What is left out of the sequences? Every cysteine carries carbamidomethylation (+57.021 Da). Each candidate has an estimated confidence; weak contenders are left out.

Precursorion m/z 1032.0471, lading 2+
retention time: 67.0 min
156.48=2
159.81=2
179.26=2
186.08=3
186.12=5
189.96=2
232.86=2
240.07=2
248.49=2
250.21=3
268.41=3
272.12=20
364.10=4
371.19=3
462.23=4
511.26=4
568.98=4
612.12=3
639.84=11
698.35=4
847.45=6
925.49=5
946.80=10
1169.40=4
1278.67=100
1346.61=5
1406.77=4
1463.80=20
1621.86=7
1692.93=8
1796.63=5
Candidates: {"GDVVASAGKPGEVVVHVASER": 0.90}
Chemical formula: C88H147N27O30 | Calculated mass: 2062.0807 Da | Precursor error: -0.5 ppm | Intensity explained: 69% | Bond coverage: 8 of 20 | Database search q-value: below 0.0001 | From protein: UspA domain-containing protein (MEDL_8116, A0A8S3QCV8) | Neutral mass: 2062.080 Da
Ion assignments: 186.12 -> internal GK, 272.12 -> b3+, 371.19 -> b4+, 462.23 -> y4+, 639.84 -> y12++, 698.35 -> y6+, 1278.67 -> y12+, 1406.77 -> y13+, 1463.80 -> y14+, 1621.86 -> y16+

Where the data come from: The analysed material came from Mytilus edulis. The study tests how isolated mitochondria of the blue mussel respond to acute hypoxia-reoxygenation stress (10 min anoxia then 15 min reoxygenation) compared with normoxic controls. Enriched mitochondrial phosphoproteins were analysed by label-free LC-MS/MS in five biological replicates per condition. Sample details: material: digestive gland mitochondria; extract: phosphoprotein enrichment; treatment: normoxic control. Protein digestion was performed with trypsin. Instrument: Q Exactive.